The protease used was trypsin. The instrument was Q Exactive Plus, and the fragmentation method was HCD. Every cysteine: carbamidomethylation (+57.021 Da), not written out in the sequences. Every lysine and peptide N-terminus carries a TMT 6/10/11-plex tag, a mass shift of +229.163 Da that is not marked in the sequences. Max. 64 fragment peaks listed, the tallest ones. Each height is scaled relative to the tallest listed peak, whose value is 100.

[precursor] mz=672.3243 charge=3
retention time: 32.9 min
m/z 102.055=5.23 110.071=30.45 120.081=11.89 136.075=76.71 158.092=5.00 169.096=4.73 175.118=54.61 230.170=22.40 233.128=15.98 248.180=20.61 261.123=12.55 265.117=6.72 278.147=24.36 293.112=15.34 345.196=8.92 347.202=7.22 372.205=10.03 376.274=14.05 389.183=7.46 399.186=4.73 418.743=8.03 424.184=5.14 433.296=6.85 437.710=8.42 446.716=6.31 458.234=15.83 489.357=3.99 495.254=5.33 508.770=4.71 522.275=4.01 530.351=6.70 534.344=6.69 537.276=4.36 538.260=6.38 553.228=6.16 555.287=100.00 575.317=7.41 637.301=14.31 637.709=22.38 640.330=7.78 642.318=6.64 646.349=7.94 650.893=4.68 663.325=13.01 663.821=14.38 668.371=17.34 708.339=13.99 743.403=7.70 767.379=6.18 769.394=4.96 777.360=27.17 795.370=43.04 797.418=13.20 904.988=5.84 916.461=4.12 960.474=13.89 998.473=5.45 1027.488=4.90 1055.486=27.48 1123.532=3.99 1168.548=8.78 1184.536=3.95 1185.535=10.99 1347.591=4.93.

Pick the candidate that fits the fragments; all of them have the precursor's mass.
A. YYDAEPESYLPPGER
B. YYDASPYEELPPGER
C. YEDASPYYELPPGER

Answer: C
Number of matched b and y ions: 8 for A, 8 for B and 14 for C.

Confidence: high
Peak labels: 175.12 -> y1, 458.23 -> y4, 555.29 -> y5, 278.15 -> y5^2, 668.37 -> y6, 797.42 -> y7, 960.47 -> y8, 1123.53 -> y9, 522.28 -> b2, 637.30 -> b3, 708.34 -> b4, 795.37 -> b5, 1055.49 -> b7, 1347.59 -> b9, 158.09 -> y1-NH3, 537.28 -> y5-H2O, 538.26 -> y5-NH3, 777.36 -> b5-H2O, 767.38 -> a5, 1027.49 -> a7, 233.13 -> int. PY-CO, 261.12 -> int. PY, 265.12 -> int. YE-CO, 293.11 -> int. YE, 424.18 -> int. PYY, 553.23 -> int. PYYE, 102.06 -> imm(E), 136.08 -> imm(Y), 230.17 -> intact tag